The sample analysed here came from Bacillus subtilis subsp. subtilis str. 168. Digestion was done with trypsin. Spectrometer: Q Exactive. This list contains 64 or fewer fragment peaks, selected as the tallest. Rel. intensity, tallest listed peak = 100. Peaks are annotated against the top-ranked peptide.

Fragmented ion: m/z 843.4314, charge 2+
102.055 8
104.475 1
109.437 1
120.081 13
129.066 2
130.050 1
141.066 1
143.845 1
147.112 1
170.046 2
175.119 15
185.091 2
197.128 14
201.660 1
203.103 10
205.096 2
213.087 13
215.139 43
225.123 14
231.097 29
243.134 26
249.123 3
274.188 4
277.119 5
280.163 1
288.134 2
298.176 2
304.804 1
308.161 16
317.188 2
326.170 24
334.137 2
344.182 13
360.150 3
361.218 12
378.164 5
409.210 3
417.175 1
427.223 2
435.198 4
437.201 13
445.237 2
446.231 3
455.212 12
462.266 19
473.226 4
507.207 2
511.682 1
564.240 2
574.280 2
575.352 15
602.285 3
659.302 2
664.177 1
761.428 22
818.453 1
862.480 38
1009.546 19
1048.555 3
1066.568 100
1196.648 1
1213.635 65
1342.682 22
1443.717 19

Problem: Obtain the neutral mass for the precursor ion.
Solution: It is 1684.848 Da, since (m/z − 1.00728) × 2 gives that value.

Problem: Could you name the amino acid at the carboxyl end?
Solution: The residue is arginine (R).

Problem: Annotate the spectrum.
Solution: {"102.055": "a1", "120.081": "imm F", "175.119": "y1", "203.103": "int. TE-CO", "205.096": "int. FG", "213.087": "int. TE-H2O", "215.139": "a2", "225.123": "b2-H2O", "231.097": "int. TE", "243.134": "b2", "249.123": "int. FT", "274.188": "y2", "277.119": "int. EF", "288.134": "int. TW", "326.170": "b3-H2O", "334.137": "int. EFG", "344.182": "b3", "361.218": "y3", "378.164": "int. TEF", "445.237": "y4-NH3", "455.212": "b4-H2O", "462.266": "y4", "473.226": "b4", "575.352": "y5", "602.285": "b5-H2O", "659.302": "b6-H2O", "761.428": "y6", "862.480": "y7", "1009.546": "y8", "1048.555": "y9-H2O", "1066.568": "y9", "1213.635": "y10", "1342.682": "y11", "1443.717": "y12"}

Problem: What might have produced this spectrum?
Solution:
* ELTEFGFTWLTSVR [0.99]

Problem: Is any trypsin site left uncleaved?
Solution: It has none.

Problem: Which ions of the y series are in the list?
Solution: y1, y2, y3, y4, y5, y6, y7, y8, y9, y10, y11 and y12.

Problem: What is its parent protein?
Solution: Uncharacterized protein YvbH (yvbH, O32245), residues 173 to 186.

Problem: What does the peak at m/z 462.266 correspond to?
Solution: m/z 462.266 is labelled y4, which refers to the last 4 residues (TSVR), charge 1+.